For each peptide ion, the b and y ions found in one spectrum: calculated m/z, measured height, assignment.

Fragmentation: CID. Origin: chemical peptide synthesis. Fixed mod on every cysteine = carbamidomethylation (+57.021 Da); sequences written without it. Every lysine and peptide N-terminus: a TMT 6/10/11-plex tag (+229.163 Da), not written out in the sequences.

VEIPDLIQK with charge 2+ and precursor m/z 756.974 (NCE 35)
329.239	13	b1
376.276	30	y1
458.281	71	b2
471.795	3	y6^2
504.334	19	y2
571.365	65	b3
592.858	3	y8^2
617.418	16	y3
668.418	5	b4
730.502	59	y4
783.445	41	b5
845.529	5	y5
896.529	10	b6
942.582	100	y6
1009.613	11	b7
1055.666	19	y7
1137.672	13	b8
1184.709	19	y8

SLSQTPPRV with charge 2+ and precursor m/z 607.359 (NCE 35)
317.202	12	b1
430.286	12	b2
468.293	50	y4
517.318	12	b3
548.819	50	b8^2
569.341	12	y5
645.377	31	b4
697.399	6	y6
746.425	100	b5
784.431	25	y7
897.515	19	y8

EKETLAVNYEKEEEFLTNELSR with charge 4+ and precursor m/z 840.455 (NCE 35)
358.739	5	b2^2
359.213	7	b1
375.235	11	y3
423.260	28	b3^2
473.784	32	b4^2
504.278	5	y4
530.326	54	b5^2
565.845	61	b6^2
615.379	49	b7^2
618.321	16	y5
619.307	4	y10^2
665.057	21	b11^3
672.400	33	b8^2
672.676	28	y14^3
683.828	2	y11^2
708.071	40	b12^3
710.690	2	y15^3
716.471	5	b2
719.368	32	y6
743.713	4	y16^3
751.086	60	b13^3
753.932	23	b9^2
767.392	4	y17^3
794.100	100	b14^3
805.086	4	y18^3
818.453	65	b10^2
832.452	42	y7
843.123	18	b15^3
845.513	5	b3
862.457	47	y12^2
880.817	19	b16^3
881.783	9	y20^3
914.500	14	b17^3
926.978	16	y13^2
946.561	11	b4
952.514	11	b18^3
979.521	40	y8
995.528	21	b19^3
997.082	7	b11^2
1000.869	19	y21^3
1008.510	30	y14^2
1033.223	5	b20^3
1059.645	11	b5
1061.604	40	b12^2
1062.234	63	b21^3
1065.531	58	y15^2
1108.563	30	y9
1115.065	54	y16^2
1126.125	9	b13^2
1130.682	12	b6
1150.584	51	y17^2
1190.646	18	b14^2
1207.126	25	y18^2
1229.751	12	b7
1237.606	21	y10
1257.650	28	y19^2
1264.180	5	b15^2
1320.722	11	b16^2
1322.171	7	y20^2
1343.793	5	b8
1366.649	12	y11
1371.246	2	b17^2
1506.857	2	b9
1635.899	2	b10